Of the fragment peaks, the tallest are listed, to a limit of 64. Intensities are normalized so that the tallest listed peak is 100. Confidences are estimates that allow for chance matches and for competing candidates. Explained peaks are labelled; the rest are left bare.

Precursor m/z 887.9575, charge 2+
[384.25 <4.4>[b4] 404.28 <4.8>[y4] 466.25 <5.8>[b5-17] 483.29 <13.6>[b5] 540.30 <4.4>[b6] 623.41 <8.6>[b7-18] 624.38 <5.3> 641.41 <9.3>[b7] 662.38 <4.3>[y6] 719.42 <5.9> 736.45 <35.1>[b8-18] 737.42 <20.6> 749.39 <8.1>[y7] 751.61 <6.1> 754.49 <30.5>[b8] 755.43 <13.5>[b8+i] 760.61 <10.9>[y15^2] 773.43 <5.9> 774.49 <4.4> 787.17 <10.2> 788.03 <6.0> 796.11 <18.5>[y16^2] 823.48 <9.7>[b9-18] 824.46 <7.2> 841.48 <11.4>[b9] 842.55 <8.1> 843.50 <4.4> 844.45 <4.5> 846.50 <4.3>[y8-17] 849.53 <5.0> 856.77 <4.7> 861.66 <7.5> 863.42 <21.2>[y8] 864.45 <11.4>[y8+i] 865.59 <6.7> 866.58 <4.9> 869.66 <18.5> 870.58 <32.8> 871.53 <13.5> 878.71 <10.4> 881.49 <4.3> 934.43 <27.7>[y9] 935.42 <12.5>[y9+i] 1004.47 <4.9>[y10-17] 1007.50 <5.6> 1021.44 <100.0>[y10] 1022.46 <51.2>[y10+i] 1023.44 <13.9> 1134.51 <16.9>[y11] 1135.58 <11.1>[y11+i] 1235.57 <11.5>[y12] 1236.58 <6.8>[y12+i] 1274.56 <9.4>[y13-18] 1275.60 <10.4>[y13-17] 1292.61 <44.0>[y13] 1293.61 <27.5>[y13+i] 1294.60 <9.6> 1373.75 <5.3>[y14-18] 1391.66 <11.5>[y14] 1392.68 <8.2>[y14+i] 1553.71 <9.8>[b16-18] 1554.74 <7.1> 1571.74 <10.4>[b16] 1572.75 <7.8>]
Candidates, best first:
  AIAQVGTISANSDE[+14.0157]TVGK, medium
  AIAQVGTISANSD[+14.0157]ETVGK, very low
Neutral mass: 1773.900 Da

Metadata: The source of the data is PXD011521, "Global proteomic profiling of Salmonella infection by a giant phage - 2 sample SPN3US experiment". Peptides were generated by digestion with trypsin. Instrument = LTQ Orbitrap Velos. Fragment m/z values are accurate only to about 0.5.